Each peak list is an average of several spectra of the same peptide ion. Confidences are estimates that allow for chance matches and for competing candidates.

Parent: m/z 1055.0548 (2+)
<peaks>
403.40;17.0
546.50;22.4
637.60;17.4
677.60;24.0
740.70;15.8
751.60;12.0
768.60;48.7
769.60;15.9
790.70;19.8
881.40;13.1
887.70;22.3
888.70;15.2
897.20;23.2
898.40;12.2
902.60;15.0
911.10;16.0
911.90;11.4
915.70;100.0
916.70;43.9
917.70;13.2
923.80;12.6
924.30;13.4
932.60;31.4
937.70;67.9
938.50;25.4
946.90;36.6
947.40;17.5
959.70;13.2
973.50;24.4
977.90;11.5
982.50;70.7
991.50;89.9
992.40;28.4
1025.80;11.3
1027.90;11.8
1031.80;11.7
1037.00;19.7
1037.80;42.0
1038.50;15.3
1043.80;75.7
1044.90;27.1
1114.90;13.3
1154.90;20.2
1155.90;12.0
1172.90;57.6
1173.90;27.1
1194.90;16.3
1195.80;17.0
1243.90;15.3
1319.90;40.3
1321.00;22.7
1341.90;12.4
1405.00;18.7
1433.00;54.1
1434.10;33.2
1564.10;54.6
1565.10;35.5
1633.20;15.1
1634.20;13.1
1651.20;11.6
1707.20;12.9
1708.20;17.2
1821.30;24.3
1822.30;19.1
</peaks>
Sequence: VFRFSMFKEFLMSGLAAK - 0.99
Modifications: none | Calculated mass: 2108.0951 Da | Taxon: Gallus gallus | Order taken from the database: V1-R3, F4-S5, S13-G14, L15-A16
Annotation: 403.40 = b3, 546.50 = y6, 637.60 = b5, 677.60 = y7, 740.70 = a6, 751.60 = b6-NH3, 768.60 = b6, 769.60 = b6 iso1, 790.70 = y8, 887.70 = a7, 915.70 = b7, 916.70 = b7 iso1, 937.70 = y9, 946.90 = b16^2, 982.50 = b17^2, 1025.80 = b8-H2O, 1043.80 = b8, 1044.90 = b8 iso1, 1154.90 = b9-H2O, 1155.90 = b9-H2O iso1, 1172.90 = b9, 1173.90 = b9 iso1, 1194.90 = y11, 1319.90 = b10, 1321.00 = b10 iso1, 1341.90 = y12, 1405.00 = a11, 1433.00 = b11, 1434.10 = b11 iso1, 1564.10 = b12, 1565.10 = b12 iso1, 1707.20 = y15, 1708.20 = b14

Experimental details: Sample organism: Gallus gallus. For these spectra the fragmentation method was CID. Low-resolution MS/MS; allow 0.5 m/z on fragment masses.